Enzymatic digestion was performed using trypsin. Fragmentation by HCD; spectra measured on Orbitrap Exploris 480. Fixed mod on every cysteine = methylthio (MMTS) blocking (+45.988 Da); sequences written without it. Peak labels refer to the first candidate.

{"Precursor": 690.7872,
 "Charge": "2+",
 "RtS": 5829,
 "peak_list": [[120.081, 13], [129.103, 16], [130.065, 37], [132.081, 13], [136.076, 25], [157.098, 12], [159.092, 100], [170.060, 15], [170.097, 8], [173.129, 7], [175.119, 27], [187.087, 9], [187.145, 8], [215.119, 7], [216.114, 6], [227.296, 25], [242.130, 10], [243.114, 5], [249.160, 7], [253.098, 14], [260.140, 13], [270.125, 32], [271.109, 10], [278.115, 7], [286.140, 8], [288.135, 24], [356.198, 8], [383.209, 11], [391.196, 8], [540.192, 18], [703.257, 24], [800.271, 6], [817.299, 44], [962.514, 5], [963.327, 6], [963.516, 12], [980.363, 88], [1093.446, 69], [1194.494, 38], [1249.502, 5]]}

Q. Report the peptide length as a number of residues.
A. A total of 10 residues.

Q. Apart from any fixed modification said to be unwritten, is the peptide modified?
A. Negative.

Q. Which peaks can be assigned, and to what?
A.
- 175.119: y1+ +R
- 391.196: y3+ +TD
- 540.192: y4+ +C
- 703.257: y5+ +Y
- 817.299: y6+ +N
- 980.363: y7+ +Y
- 1093.446: y8+ +I
- 1194.494: y9+ +T
- 288.135: b2+ +WT
- 800.271: y6-NH3+
- 270.125: b2-H2O+
- 383.209: b3-H2O+
- 260.140: a2+
- 278.115: internal YN
- 136.076: Y immonium
- 159.092: W immonium

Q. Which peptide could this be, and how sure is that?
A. WTIYNYCTDR
Probability: 99%

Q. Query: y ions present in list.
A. y1, y3, y4, y5, y6, y7, y8 and y9.

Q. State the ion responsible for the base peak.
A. m/z 159.092 is assigned as W immonium, that is, the immonium ion of tryptophan.